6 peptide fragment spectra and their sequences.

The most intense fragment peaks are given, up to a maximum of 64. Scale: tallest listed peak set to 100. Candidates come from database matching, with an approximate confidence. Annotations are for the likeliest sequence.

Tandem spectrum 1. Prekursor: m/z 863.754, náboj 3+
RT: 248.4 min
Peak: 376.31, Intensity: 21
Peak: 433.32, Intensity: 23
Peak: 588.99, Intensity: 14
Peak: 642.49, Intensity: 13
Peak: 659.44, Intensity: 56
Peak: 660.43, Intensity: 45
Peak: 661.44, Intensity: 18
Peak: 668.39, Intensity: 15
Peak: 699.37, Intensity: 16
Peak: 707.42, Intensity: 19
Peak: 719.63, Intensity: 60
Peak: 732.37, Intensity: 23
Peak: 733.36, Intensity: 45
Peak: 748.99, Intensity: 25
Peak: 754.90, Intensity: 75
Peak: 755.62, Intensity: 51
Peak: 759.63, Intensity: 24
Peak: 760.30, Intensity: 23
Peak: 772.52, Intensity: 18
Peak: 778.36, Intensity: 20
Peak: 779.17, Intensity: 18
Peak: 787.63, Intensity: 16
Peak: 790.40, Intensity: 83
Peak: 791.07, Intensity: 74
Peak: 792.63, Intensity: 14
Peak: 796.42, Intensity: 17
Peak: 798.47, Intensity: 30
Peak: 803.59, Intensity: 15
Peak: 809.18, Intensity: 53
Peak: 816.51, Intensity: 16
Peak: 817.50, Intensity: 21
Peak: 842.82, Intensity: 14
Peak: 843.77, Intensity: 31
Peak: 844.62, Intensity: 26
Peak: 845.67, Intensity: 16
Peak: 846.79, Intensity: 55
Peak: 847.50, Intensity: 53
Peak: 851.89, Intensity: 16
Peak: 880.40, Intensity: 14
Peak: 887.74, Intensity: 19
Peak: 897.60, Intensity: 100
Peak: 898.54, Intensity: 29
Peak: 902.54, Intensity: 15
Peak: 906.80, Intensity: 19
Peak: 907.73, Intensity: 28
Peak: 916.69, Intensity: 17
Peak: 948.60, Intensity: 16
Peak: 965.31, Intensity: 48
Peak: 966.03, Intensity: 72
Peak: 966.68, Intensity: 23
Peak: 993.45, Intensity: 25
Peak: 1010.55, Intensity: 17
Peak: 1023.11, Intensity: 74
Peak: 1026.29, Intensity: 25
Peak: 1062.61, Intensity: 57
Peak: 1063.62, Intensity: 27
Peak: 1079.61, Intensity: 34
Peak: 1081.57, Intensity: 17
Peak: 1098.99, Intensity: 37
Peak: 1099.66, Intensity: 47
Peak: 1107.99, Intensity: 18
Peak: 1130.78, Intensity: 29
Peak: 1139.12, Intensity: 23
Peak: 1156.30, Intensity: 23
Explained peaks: 668.39 [y_5+], 796.42 [y_6+], 1010.55 [y_8+], 1081.57 [y_9+], 817.50 [b_5+], 948.60 [b_6+], 1062.61 [b_7+], 719.63 [b_10++], 754.90 [b_11++], 790.40 [b_12++], 846.79 [b_13++], 1098.99 [b_17++], 778.36 [y_6-H2O+], 880.40 [y_7-NH3+], 993.45 [y_8-NH3+], 897.60 [b_14++ or y_7+], 1063.62 [b_7+ isotope]
First choice: (tmt)-LLTMEMNPDYAAITQQM(ox)LNF
Certainty: 90%
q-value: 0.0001
Protein's organism: Rattus norvegicus
Residues whose order the peaks leave open: L1-E5, P8-Y10, Q16-M17, L18-F20

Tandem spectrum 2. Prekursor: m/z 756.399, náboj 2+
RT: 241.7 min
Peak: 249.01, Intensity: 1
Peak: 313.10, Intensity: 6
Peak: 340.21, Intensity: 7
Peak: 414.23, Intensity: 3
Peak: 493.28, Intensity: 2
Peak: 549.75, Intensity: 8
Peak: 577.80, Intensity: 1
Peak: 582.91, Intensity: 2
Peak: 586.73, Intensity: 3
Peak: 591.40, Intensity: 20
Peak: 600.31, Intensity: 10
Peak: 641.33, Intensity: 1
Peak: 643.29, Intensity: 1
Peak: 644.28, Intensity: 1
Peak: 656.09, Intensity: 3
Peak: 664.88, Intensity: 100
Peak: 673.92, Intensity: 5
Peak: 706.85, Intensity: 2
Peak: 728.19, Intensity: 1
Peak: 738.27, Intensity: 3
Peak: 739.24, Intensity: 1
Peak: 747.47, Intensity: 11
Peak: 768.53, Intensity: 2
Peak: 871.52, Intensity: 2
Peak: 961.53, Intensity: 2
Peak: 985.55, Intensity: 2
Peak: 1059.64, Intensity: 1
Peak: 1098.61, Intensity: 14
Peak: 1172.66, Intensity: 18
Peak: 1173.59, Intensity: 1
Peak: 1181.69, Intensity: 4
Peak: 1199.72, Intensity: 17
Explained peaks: 313.10 [y_2+], 414.23 [y_3+], 871.52 [b_6+], 985.55 [b_7+], 1098.61 [b_8+], 1199.72 [b_9+], 738.27 [y_6-NH3+], 1181.69 [b_9-H2O+], 747.47 [precursor-H2O++], 739.24 [y_6-NH3+ isotope]
First choice: (tmt)-AVEDLNNLTFF
Certainty: 99%
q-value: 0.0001
Residues whose order the peaks leave open: A1-N6

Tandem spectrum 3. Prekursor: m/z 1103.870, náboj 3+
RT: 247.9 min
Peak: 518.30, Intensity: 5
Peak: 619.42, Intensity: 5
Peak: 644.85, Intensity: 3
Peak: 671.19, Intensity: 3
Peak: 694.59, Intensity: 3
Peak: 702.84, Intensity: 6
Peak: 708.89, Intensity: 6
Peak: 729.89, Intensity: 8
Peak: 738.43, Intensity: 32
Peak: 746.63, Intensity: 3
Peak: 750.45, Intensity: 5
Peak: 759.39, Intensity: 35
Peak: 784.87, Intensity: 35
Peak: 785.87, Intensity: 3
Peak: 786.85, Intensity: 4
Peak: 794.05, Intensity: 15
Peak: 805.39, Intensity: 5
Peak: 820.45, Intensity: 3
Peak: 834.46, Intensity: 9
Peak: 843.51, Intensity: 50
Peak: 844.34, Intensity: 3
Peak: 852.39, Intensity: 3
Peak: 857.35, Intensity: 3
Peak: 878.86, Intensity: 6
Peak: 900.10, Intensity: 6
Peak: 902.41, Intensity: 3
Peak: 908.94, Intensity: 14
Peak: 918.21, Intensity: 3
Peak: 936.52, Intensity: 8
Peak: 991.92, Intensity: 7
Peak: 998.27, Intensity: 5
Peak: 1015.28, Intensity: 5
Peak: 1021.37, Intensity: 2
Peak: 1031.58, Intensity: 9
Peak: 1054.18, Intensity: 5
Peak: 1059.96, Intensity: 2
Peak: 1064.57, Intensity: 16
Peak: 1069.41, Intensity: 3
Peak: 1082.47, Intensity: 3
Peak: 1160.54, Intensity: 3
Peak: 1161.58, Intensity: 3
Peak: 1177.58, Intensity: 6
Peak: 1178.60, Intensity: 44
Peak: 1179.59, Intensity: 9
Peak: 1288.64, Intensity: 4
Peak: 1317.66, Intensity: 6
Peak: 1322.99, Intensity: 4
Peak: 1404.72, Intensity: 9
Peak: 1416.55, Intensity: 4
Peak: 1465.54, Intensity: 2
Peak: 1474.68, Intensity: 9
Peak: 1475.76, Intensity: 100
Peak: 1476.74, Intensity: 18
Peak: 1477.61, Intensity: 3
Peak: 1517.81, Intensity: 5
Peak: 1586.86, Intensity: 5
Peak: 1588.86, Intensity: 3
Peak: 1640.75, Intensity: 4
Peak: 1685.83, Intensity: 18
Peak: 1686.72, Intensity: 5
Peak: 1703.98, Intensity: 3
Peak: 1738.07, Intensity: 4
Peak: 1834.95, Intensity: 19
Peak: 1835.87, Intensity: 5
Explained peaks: 1317.66 [y_11+], 1640.75 [y_14+], 1834.95 [y_16+], 619.42 [b_3+], 805.39 [b_4+], 936.52 [b_5+], 1064.57 [b_6+], 1178.60 [b_7+], 1404.72 [b_9+], 1475.76 [b_10+], 738.43 [b_10++], 908.94 [y_16-H2O++], 1160.54 [b_7-H2O+], 1179.59 [b_7+ isotope], 1476.74 [b_10+ isotope], 1835.87 [y_16+ isotope]
First choice: (tmt)-FIEWMQNPEAPPPPEPTWEEQQTSVL
Certainty: 90%
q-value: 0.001
Protein's organism: Rattus norvegicus
Residues whose order the peaks leave open: F1-E3, P8-E9, P13-E15, P16-L26

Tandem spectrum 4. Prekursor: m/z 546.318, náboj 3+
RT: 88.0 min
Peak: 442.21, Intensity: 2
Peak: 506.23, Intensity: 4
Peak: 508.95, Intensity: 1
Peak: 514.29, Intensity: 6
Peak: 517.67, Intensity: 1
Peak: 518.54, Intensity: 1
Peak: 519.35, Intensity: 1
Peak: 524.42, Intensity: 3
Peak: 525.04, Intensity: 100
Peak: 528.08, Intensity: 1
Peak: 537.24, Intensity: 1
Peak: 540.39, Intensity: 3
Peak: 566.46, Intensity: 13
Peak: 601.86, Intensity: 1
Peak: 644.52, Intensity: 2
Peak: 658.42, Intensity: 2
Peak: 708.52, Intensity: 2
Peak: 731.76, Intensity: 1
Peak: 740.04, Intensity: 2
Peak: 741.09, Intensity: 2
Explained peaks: 506.23 [y_4+], 708.52 [y_6+], 566.46 [b_6++], 540.39 [precursor-H2O+++]
First choice: (tmt)-K(tmt)ITQSN(deam)AIM(ox)R
Certainty: 85%
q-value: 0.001
Residues whose order the peaks leave open: K1-Q4, S5-N6, A7-R10

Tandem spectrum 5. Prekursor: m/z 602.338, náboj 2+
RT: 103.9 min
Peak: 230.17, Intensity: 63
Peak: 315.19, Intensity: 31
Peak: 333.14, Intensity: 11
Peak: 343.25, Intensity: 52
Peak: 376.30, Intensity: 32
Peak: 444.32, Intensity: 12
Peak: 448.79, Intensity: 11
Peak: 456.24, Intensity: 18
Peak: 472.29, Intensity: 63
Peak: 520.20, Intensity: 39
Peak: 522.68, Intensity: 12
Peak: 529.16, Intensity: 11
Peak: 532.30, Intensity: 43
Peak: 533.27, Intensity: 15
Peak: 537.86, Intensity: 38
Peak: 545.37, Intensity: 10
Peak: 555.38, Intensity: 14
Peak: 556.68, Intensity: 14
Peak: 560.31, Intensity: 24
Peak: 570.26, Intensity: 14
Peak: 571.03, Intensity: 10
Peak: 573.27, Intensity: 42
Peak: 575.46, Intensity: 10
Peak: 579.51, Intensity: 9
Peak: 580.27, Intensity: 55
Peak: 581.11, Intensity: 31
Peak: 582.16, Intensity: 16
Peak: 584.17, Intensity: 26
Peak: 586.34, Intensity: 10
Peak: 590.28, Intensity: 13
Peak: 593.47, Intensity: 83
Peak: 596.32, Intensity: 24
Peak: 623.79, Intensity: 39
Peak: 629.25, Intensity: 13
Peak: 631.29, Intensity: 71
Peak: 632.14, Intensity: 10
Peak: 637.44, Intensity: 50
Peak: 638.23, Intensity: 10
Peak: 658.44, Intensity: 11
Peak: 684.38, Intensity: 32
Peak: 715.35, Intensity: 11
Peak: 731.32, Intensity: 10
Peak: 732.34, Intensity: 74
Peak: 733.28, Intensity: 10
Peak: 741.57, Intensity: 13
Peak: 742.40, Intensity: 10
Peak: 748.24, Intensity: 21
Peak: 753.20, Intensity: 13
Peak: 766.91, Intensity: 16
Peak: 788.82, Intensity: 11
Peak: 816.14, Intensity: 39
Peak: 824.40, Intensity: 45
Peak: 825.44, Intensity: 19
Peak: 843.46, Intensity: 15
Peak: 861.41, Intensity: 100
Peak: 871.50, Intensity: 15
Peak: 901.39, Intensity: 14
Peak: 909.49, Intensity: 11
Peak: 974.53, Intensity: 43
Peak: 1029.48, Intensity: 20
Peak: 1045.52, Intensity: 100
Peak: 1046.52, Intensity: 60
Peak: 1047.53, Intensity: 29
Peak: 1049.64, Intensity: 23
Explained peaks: 520.20 [y_4+], 748.24 [y_6+], 861.41 [y_7+], 343.25 [b_1+], 456.24 [b_2+], 555.38 [b_3+], 684.38 [b_4+], 741.57 [b_5+], 901.39 [b_6+], 1029.48 [b_7+], 731.32 [y_6-NH3+], 843.46 [y_7-H2O+], 315.19 [a_1+], 593.47 [precursor-H2O++]
First choice: (tmt)-IIVEGC(cam)QR
Certainty: 99%
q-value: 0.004
Residues whose order the peaks leave open: none

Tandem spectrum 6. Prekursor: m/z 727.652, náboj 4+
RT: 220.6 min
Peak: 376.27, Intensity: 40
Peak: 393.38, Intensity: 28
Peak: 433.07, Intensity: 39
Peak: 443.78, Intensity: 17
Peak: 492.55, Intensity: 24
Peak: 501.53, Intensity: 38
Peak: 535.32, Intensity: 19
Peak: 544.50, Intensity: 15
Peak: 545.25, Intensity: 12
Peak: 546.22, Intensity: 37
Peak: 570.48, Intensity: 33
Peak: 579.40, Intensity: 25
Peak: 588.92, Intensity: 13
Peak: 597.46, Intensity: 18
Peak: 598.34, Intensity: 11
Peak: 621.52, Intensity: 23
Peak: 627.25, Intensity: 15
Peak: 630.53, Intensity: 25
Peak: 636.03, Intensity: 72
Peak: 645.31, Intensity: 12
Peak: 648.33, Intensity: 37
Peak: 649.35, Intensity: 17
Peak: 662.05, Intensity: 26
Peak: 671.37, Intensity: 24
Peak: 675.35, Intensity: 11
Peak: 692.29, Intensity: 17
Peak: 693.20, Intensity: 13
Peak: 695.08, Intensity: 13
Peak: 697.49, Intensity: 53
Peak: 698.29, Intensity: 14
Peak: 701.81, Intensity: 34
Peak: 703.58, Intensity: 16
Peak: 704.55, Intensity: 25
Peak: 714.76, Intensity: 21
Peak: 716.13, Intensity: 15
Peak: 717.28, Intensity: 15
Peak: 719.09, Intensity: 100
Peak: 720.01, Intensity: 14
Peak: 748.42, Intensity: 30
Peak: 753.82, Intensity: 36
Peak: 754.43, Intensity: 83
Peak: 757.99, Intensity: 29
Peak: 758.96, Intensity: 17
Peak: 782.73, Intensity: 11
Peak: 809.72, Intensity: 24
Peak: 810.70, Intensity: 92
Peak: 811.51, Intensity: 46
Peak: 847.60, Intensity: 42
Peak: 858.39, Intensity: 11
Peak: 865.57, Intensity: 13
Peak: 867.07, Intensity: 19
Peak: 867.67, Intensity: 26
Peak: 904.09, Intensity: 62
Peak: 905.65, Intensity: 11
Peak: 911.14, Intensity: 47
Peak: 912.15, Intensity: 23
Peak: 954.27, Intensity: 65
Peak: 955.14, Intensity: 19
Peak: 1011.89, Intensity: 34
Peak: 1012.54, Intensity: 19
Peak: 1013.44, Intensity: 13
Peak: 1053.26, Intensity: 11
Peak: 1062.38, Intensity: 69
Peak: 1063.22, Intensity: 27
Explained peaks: 597.46 [y_8++], 662.05 [y_9++], 697.49 [y_10++], 753.82 [y_11++], 810.70 [y_12++], 867.07 [y_13++], 954.27 [y_15++], 1011.89 [y_16++], 1062.38 [y_17++], 535.32 [b_3+], 648.33 [b_4+], 393.38 [b_5++], 443.78 [b_6++], 501.53 [b_7++], 701.81 [b_11++], 757.99 [b_12++], 649.35 [b_4+ isotope]
First choice: (tmt)-FGTIHTDSSLILAEITDK(tmt)FGQR
Certainty: 99%
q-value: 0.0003
Protein's organism: Rattus norvegicus
Residues whose order the peaks leave open: F1-T3, I15-R22

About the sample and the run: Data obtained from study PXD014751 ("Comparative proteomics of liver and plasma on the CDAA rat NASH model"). The sample derives from Rattus norvegicus. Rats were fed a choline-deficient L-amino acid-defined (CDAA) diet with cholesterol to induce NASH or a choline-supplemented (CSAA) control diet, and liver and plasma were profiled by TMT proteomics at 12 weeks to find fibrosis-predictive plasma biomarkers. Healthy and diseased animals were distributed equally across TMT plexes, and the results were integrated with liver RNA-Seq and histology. Recorded for this sample: strain: Han Wistar (RjHan:WI); time: 12 weeks on diet; diet: CDAA and CSAA animals mixed in one TMT plex. The protease used was trypsin. MS instrument: Orbitrap Fusion Lumos | fragmentation: CID. The fragment scans are low resolution (about ±0.5 m/z).